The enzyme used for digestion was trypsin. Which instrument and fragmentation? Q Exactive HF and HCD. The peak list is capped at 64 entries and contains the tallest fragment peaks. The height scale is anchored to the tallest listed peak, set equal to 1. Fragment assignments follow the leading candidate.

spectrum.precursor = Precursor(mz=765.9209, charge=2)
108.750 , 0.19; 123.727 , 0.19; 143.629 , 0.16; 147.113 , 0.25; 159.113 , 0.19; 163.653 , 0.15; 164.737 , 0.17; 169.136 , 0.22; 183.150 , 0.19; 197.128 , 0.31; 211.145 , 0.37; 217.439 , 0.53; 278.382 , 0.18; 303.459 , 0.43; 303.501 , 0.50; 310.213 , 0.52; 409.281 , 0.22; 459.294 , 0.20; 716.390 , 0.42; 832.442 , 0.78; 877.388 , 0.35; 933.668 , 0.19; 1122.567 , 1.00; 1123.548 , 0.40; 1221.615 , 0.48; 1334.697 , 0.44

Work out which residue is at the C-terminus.
Lysine, i.e. K.

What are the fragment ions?
y1 = 147.113; a2 = 169.136; internal-PL-CO = 183.150; b2 = 197.128; internal-PL = 211.145; b3 = 310.213; b4 = 409.281; y4 = 459.294; y12 2+ = 716.390; y9 = 1122.567; y10 = 1221.615; y11 = 1334.697

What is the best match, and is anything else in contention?
VPLVSEFHYNVVK
Certainty: 99%
Close rivals: -

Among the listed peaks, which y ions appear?
y1, y4, y9, y10, y11 and y12.

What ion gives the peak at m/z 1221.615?
The peak at m/z 1221.615 is y10: the last 10 residues (VSEFHYNVVK), charge 1+.